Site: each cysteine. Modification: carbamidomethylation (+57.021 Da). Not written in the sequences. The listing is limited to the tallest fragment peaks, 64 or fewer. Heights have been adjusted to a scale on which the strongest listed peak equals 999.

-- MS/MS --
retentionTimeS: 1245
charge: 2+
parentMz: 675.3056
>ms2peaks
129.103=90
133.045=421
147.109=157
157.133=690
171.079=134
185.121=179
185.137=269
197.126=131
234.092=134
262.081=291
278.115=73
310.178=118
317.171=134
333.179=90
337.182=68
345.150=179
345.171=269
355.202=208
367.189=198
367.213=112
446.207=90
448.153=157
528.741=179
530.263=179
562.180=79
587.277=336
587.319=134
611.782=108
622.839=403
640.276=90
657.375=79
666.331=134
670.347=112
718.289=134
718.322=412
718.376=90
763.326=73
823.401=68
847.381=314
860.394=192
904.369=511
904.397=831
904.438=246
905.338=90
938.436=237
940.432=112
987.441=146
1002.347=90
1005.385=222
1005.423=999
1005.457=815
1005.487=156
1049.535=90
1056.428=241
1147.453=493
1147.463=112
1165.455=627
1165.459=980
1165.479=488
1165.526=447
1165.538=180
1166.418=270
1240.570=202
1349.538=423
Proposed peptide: ALCTGEMGYGYK, probable, 90%
Elemental formula: C58H88N14O19S2
Monoisotopic mass: 1348.5792 Da
Intensity explained: 39%
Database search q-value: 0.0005
Observed mass: 1348.597 Da
Order taken from the database: A1-L2, Y9-G10, Y11-K12
Labelled peaks:
y1-H2O	129.103
imm. C(cam)	133.045
a2	157.133
int. GYG	278.115
y2	310.178
b4	446.207
int. CTGE	448.153
y4	530.263
y5	587.277
y6	718.322
b7	763.326
y7	847.381
y8	904.397
y9-H2O	987.441
y9	1005.423
y10-H2O	1147.453
y10	1165.459

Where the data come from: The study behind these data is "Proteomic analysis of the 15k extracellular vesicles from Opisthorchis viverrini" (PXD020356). organism=Opisthorchis viverrini. Experimental condition: material: extracellular vesicles pelleting at 15,000 g (microvesicles); extract: EV cargo (luminal) proteins. Proteins were cut into peptides with trypsin. Measured on TripleTOF 6600.